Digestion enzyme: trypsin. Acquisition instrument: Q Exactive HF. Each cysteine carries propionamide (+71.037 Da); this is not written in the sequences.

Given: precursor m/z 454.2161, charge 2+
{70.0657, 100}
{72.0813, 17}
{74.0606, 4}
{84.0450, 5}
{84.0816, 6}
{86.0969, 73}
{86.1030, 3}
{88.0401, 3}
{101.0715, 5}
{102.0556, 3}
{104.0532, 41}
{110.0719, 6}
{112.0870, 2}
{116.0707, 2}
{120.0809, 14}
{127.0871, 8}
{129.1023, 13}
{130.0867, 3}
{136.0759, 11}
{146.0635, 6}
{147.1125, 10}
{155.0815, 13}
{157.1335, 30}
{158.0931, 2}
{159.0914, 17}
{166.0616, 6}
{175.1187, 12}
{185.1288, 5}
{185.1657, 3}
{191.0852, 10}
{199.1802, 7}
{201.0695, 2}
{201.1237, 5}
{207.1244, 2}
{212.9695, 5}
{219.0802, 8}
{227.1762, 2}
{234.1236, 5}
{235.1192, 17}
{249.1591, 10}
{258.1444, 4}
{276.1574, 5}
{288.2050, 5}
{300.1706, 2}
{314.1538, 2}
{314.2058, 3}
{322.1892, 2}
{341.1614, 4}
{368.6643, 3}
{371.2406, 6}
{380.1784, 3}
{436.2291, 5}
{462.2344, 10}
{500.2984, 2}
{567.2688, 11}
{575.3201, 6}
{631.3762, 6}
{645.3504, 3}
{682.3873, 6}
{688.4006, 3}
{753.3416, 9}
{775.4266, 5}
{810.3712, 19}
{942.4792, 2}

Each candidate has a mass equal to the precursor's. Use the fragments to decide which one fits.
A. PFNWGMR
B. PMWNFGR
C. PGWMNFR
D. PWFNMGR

Best fit: C
Matched b and y ions per candidate: 2 for A, 2 for B, 8 for C and 2 for D.

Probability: 99%
Assigned peaks: 175.1187 -> y1; 322.1892 -> y2; 436.2291 -> y3; 567.2688 -> y4; 753.3416 -> y5; 810.3712 -> y6; 155.0815 -> b2; 341.1614 -> b3; 158.0931 -> y1-NH3; 368.6643 -> y5-NH3++; 127.0871 -> a2; 70.0657 -> imm P; 104.0532 -> imm M; 112.0870 -> imm R-NH3; 120.0809 -> imm F; 159.0914 -> imm W